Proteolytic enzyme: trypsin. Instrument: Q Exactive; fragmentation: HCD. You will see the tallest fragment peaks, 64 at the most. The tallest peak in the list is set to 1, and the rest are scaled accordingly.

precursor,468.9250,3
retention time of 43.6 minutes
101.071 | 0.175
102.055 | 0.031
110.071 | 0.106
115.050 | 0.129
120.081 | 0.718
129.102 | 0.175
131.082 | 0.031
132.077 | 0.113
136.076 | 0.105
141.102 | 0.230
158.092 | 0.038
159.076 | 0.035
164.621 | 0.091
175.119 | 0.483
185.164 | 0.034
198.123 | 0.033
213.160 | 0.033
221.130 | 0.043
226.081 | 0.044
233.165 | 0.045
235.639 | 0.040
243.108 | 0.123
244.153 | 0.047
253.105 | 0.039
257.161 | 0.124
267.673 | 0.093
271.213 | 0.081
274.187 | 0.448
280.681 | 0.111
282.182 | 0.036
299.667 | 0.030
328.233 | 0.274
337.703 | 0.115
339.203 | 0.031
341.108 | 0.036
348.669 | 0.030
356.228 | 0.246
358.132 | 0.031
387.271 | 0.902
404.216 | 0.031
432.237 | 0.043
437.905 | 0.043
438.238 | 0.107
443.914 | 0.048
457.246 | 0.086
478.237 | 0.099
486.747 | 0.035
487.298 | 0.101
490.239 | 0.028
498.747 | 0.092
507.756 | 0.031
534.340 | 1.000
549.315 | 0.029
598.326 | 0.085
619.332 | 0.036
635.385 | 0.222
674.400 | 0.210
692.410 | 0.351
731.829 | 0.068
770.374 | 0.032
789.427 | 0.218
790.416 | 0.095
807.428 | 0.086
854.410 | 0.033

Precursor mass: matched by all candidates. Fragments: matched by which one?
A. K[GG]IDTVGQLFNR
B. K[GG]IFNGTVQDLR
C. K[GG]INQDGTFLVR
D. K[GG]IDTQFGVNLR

Selected: C, K[GG]INQDGTFLVR. Matched b and y ions: 3 for A, 2 for B, 14 for C and 2 for D.

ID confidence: very high, 99%
Identified fragments: 534.34 y4 | 387.27 y3 | 120.08 immonium F | 175.12 y1 | 274.19 y2 | 692.41 y6 | 328.23 a2 | 356.23 b2 | 635.39 y5 | 789.43 y7-18 | 674.40 y6-18 | 101.07 immonium Q | 257.16 y2-17 | 243.11 int(NQ) | 337.70 y6-18^2+ | 790.42 y7-17 | 267.67 y4^2+ | 807.43 y7 | 598.33 b4 | 235.64 b3^2+ | 158.09 y1-17 | 159.08 int(GT) | 185.16 int(LV-28) | 213.16 int(LV) | 854.41 b7-17 | 770.37 b6 | 358.13 int(NQD) | 131.08 int(GT-28) | 404.22 y7^2+ | 339.20 b2-17 | 348.67 b5-17^2+ | 299.67 b4^2+